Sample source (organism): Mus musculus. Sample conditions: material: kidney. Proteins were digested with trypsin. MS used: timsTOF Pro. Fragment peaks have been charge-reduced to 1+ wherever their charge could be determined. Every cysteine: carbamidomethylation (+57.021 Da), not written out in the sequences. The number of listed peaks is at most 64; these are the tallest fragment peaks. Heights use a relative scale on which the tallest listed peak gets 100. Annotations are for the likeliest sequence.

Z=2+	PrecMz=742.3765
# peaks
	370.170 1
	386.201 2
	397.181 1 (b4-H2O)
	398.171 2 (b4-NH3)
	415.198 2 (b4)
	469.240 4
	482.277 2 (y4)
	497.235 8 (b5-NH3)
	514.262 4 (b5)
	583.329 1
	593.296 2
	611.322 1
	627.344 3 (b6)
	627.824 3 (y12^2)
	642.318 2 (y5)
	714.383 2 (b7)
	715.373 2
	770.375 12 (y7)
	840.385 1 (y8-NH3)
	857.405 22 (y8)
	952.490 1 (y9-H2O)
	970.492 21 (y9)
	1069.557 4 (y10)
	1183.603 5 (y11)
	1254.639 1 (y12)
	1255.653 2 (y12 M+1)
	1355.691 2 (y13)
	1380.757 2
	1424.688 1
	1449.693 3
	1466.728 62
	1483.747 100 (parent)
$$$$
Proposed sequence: QTANVLSGACGLHR
Estimated confidence: confident, 99%
Modifications: only the fixed ones; Monoisotopic mass: 1482.7361 Da; Precursor mass error: +1.6 ppm; Matched intensity: 71%; Bond coverage: 9 of 13; Protein: Acyl-coenzyme A synthetase ACSM2, mitochondrial (Acsm2, Q8K0L3); Taxon: Mus musculus; Residues whose order the peaks leave open: G8-A9, G11-R14